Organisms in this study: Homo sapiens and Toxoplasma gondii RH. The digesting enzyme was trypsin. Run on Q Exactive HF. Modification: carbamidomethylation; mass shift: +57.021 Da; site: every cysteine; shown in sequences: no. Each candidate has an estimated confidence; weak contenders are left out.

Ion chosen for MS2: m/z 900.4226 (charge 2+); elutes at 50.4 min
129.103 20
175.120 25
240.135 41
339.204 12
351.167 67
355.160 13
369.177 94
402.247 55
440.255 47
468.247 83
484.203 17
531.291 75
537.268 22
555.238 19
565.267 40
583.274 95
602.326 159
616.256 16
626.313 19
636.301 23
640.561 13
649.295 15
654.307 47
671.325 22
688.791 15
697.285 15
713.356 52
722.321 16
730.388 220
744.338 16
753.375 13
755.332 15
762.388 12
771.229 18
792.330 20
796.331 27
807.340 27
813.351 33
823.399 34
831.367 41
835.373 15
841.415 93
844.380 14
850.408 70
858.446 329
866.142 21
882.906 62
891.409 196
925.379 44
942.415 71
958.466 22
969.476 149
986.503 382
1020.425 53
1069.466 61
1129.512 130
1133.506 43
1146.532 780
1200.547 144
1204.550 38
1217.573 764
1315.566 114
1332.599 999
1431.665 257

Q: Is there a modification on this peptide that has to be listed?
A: Affirmative: cyclisation to pyroglutamate on the N-terminus.

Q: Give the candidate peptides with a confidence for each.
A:
1. (-17.03)-QKEVDACQQQAENLR, probability 0.99

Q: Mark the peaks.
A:
* 175.120 = y(1)
* 240.135 = b(2)
* 351.167 = b(3)-H2O
* 369.177 = b(3)
* 402.247 = y(3)
* 440.255 = a(4)
* 468.247 = b(4)
* 531.291 = y(4)
* 565.267 = b(5)-H2O
* 583.274 = b(5)
* 602.326 = y(5)
* 626.313 = a(6)
* 636.301 = b(6)-H2O
* 654.307 = b(6)
* 713.356 = y(6)-NH3
* 730.388 = y(6)
* 796.331 = b(7)-H2O
* 841.415 = y(7)-NH3
* 858.446 = y(7)
* 891.409 = precursor-H2O²⁺
* 925.379 = b(8)-NH3
* 969.476 = y(8)-NH3
* 986.503 = y(8)
* 1129.512 = y(9)-NH3
* 1146.532 = y(9)
* 1200.547 = y(10)-NH3
* 1217.573 = y(10)
* 1315.566 = y(11)-NH3
* 1332.599 = y(11)
* 1431.665 = y(12)

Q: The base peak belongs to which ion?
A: Ion: y(11). m/z: 1332.599. Corresponds to the last 11 residues (DACQQQAENLR), charge 1+.

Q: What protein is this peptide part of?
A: Putative transmembrane protein (BN1205_097110, B6K8Z6, Toxoplasma gondii), residues 126 to 140.